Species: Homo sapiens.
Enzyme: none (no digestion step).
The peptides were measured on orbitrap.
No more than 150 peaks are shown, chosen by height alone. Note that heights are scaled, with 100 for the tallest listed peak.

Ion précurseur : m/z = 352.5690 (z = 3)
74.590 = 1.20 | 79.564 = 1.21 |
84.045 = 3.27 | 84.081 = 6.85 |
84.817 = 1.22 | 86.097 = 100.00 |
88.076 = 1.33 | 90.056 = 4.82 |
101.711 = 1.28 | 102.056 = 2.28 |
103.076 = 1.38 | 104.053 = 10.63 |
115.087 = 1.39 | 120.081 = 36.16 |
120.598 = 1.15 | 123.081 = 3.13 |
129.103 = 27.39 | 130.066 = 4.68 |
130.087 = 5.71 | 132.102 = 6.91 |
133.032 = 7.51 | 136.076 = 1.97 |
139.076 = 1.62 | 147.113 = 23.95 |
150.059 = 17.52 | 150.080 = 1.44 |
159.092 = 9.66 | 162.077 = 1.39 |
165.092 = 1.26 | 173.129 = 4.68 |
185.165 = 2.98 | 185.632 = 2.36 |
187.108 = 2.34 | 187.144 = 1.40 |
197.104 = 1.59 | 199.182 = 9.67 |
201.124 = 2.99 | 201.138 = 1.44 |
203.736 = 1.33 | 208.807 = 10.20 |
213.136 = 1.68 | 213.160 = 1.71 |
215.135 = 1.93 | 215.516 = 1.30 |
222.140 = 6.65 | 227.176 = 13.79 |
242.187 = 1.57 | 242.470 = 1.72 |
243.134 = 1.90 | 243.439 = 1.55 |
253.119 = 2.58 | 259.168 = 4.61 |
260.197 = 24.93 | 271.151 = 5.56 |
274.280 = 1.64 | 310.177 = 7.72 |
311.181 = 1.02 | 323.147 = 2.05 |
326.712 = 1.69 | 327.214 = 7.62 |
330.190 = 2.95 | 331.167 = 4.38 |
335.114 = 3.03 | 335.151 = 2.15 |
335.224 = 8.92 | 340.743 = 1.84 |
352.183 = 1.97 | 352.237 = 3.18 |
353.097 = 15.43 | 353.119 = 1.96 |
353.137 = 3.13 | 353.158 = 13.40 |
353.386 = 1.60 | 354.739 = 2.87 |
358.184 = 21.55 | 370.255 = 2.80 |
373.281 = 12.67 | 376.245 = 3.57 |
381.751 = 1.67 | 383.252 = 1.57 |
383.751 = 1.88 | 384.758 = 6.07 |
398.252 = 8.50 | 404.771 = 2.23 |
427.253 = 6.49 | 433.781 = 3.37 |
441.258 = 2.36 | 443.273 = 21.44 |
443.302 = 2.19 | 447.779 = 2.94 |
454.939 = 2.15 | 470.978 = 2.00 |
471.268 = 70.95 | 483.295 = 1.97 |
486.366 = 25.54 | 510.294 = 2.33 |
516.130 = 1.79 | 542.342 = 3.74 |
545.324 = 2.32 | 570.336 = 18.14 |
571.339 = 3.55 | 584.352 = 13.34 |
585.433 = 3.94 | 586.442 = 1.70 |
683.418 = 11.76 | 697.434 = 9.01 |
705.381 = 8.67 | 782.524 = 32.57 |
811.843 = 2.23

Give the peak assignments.
86.097 immonium L/I; 471.268 b4; 129.103 y1-18; 486.366 y4; 260.197 y2; 147.113 y1; 358.184 b3; 443.273 a4; 570.336 b5; 227.176 LL internal; 373.281 y3; 683.418 b6; 199.182 LL-28 internal; 84.081 immonium K-17; 130.087 y1-17; 271.151 b2; 173.129 SI-28 internal; 585.433 y5; 542.342 a5; 571.339 b5+i; 201.124 SI internal; 185.165 IV-28 internal; 330.190 a3; 213.160 IV internal; 242.187 y2-18; 187.144 y3^2

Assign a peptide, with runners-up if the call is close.
NRSIVLLLK (0.99)

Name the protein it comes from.
Calcineurin-binding protein cabin-1 (CABIN1, Q9Y6J0), residues 1603 to 1611.